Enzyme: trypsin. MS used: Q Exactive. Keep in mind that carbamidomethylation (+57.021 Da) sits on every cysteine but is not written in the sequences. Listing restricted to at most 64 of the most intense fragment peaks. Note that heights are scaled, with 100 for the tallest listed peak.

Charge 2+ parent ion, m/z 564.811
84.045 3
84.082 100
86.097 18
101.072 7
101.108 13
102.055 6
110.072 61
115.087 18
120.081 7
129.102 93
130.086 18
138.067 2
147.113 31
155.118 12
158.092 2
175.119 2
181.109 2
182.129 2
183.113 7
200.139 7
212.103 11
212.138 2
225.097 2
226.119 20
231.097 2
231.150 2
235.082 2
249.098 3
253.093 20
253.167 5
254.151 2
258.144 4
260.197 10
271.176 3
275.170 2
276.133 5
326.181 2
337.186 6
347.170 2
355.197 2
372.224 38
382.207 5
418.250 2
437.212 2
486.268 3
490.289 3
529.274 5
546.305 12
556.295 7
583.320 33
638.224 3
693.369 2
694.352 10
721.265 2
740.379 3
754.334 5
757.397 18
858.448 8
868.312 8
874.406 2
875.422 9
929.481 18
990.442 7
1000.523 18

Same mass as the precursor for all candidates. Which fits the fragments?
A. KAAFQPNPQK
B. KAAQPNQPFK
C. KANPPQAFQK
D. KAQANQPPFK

(A)
The matched b and y ions number 13 for A, 6 for B, 5 for C and 4 for D.

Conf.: almost certain
Peaks accounted for: 84.082 imm. K-NH3, 129.102 y1-H2O, 372.224 y3, 583.320 y5, 147.113 y1, 130.086 y1-NH3, 757.397 b7, 1000.523 y9, 929.481 y8, 101.108 a1, 546.305 b5, 694.352 y6-NH3, 858.448 y7, 183.113 b2-NH3, 556.295 p-NH3++, 200.139 b2, 101.072 imm. Q, 120.081 imm. F, 253.167 b3-H2O, 529.274 b5-NH3, 258.144 y2-NH3, 271.176 b3, 84.045 imm. Q-NH3, 486.268 y4, 740.379 b7-NH3, 437.212 internal-QPNP, 254.151 b3-NH3, 355.197 y3-NH3, 418.250 b4, 182.129 b2-H2O, 347.170 internal-AFQ, 275.170 y2